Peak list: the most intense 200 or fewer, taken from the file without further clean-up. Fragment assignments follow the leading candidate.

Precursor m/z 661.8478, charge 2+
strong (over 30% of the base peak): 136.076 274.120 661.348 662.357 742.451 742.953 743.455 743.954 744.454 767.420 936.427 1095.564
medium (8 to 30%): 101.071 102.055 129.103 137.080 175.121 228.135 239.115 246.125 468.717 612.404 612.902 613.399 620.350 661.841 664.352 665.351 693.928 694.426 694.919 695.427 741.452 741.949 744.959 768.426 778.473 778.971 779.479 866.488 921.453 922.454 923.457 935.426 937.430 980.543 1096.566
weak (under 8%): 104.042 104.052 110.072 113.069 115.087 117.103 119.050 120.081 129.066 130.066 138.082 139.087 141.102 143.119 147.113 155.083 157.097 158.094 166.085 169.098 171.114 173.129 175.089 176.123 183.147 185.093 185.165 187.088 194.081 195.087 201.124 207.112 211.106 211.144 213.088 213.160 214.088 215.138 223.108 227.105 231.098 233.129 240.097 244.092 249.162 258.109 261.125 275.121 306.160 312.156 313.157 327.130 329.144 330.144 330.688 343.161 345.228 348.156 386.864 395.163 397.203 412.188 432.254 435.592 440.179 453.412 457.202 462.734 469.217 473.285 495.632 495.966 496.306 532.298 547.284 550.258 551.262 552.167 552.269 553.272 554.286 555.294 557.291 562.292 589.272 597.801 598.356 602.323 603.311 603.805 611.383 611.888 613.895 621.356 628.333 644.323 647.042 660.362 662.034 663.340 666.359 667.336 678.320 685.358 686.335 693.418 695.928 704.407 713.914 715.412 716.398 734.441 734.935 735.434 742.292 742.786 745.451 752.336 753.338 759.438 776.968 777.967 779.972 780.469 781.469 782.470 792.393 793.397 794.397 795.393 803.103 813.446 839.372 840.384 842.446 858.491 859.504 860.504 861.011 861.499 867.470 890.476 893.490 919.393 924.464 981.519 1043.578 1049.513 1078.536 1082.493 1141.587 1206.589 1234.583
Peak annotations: y1 +R = 175.12, y3 +AV = 345.23, y4 +Q = 473.29, y5 +F = 620.35, y6 +F = 767.42, y7 +V = 866.49, y8 +N = 980.54, y9 +D = 1095.56, b2 +VQ = 228.14, b3 +D = 343.16, b4 +N = 457.20, b9 = 1049.51, y1-NH3 = 158.09, y9-NH3 = 1078.54, y10-NH3 = 1206.59, y10-H2O^2 = 603.31, y10-NH3^2 = 603.81, b2-NH3 = 211.11, b4-NH3 = 440.18, imm. Q = 101.07, imm. F = 120.08, y1+i = 176.12, y5+i = 621.36, y6+i = 768.43, y9+i = 1096.57
Interpretation: VQDNVFFQAVR (confident, 99%)
Theoretical neutral mass: 1321.6779 Da
Mass error: +2.4 ppm
Bonds covered: 9 of 10
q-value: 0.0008
Protein: 4Fe-4S dicluster domain-containing protein (SAMN02745219_00971, A0A1M6DM77)
Neutral mass: 1321.681 Da
Cleavage: one end was not made by the enzyme
Order taken from the database: V1-Q2

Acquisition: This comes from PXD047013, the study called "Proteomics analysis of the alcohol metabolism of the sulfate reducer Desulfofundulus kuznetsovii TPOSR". Sample from Desulfofundulus sp. TPOSR. Sample conditions: strain: TPOSR (DSM 110707); genome: GCF_011393055.1; material: cells; treatment: lactate (20 mM) as electron donor; time: mid-exponential phase. Peptides were produced with trypsin as the protease. Spectra were recorded on Orbitrap Exploris 480 using HCD fragmentation.